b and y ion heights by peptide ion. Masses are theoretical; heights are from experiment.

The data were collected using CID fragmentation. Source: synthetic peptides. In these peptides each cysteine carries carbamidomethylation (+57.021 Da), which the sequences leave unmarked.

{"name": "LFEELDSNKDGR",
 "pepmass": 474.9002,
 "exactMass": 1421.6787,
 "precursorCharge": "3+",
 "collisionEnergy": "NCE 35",
 "mz": [581.770,655.305,517.249,261.160,232.140,452.728,338.672,396.186,596.280,390.202],
 "I": [100,23,10,9,4,4,3,2,2,1],
 "ion": ["y10++","y11++","y9++","b2","y2","y8++","y6++","y7++","b10++","b3"]}

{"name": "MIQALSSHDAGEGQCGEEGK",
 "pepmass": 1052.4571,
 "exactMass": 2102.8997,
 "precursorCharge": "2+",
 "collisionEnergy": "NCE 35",
 "mz": [864.352,1121.453,1240.563,1547.603,983.461,1236.480,1373.539,1460.571,1425.643,679.272,1660.687,1900.780,444.228,866.366,930.395,1771.737,868.435,993.394,1111.520,557.312,830.847,886.372,986.937,519.241,774.305,1297.584,1585.673,1731.724,373.190,713.325,644.344,793.340,807.330,333.177,979.404,618.743,731.376,950.894,1642.695,649.296,1957.802,462.219,687.273,1859.782,527.753,821.851,1054.499],
 "I": [100,100,92,90,89,76,71,67,44,42,27,27,25,24,23,23,22,22,19,18,18,15,15,14,14,13,13,11,10,10,9,9,8,6,6,5,5,5,5,4,4,3,3,3,1,1,1],
 "ion": ["y8","y11","b12","y15","b9","y12","y13","y14","b14","y6","y16","b18","b4","y17++","y18++","b17","b8","y9","b11","b5","y16++","b17++","y19++","y5","y15++","b13","b15","y17","b3","b14++","b6","b15++","y7","y3","b19++","y12++","b7","b18++","b16","b13++","b19","y4","y13++","y18","b10++","b16++","b10"]}

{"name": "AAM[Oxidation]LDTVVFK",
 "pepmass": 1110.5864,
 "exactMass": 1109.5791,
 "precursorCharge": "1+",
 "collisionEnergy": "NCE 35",
 "mz": [593.366,817.412,718.344,518.228,964.481,619.276,708.393,393.250,492.318,821.477,968.512,403.201,1039.549],
 "I": [100,78,63,40,37,22,21,19,16,16,15,4,2],
 "ion": ["y5","b8","b7","b5","b9","b6","y6","y3","y4","y7","y8","b4","y9"]}

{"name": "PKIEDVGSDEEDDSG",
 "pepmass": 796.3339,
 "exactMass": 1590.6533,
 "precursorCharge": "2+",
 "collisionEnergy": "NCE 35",
 "mz": [715.302,682.377,758.818,657.788,583.309,910.291,941.457,1009.359,1070.500,1199.543,468.282,651.210,739.398,747.808,826.430,1124.386,766.237,1314.570,600.275,471.232,522.168,853.269,339.239,1366.513,1429.597,393.125,1253.429,278.098,535.754],
 "I": [100,45,30,22,20,19,19,16,14,11,10,9,9,9,9,7,6,6,5,4,4,4,3,3,3,2,2,1,1],
 "ion": ["b13++","b6","b14++","b12++","b5","y9","b9","y10","b10","b11","b4","y6","b7","y14++","b8","y11","y7","b12","b11++","b9++","y5","y8","b3","y13","b13","y4","y12","y3","b10++"]}

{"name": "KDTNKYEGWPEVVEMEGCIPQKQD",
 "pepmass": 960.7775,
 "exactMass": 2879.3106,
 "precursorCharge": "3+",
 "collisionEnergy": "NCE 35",
 "mz": [1133.511,615.310,1310.115,879.421,1122.521,945.446,1076.969,724.346,838.402,903.922,390.198,773.880,1246.067,728.394,1074.488,1319.102,1334.572,888.424,1205.529,1376.615,561.764,936.442,996.954,1433.640,587.315,717.324,968.443,1147.509],
 "I": [100,43,18,15,11,8,7,6,6,6,5,5,5,4,4,4,4,3,3,3,2,2,2,2,1,1,1,1],
 "ion": ["b19++","y5","b22++","b7","b9","y8","b18++","b12++","b14++","b15++","y3","b13++","b21++","y6","y9","y22++","y11","y7","y10","y23++","b9++","b8","b17++","y12","b5","y12++","b16++","y19++"]}

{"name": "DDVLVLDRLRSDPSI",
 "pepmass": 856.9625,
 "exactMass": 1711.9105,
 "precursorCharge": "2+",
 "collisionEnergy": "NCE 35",
 "mz": [699.373,741.936,641.859,799.449,472.270,943.532,330.130,443.214,542.282,598.343,791.415],
 "I": [100,13,8,6,4,3,1,1,1,1,1],
 "ion": ["b12++","y13++","b11++","y14++","y8++","y8","b3","b4","b5","b10++","b14++"]}

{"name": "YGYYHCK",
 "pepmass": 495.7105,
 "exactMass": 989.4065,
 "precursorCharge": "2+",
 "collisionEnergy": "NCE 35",
 "mz": [607.266,385.668,414.179,444.202,827.350,770.329,307.143,684.278,384.155,221.092,844.308,547.219,147.113,304.136,422.658],
 "I": [100,83,76,62,62,61,55,43,41,29,13,5,2,2,1],
 "ion": ["y4","y5++","y6++","y3","y6","y5","y2","b5","b3","b2","b6","b4","y1","y4++","b6++"]}

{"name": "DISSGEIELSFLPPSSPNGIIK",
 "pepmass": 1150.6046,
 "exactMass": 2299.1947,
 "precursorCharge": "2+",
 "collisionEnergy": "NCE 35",
 "mz": [1009.568,1291.642,1122.652,1178.558,1356.752,944.457,1031.489,1269.720,641.398,728.430,912.515,1469.836,1598.879,1659.811],
 "I": [100,48,11,6,5,3,3,3,2,2,2,2,1,1],
 "ion": ["y10","b12","y11","b11","y13","b9","b10","y12","y6","y7","y9","y14","y15","b16"]}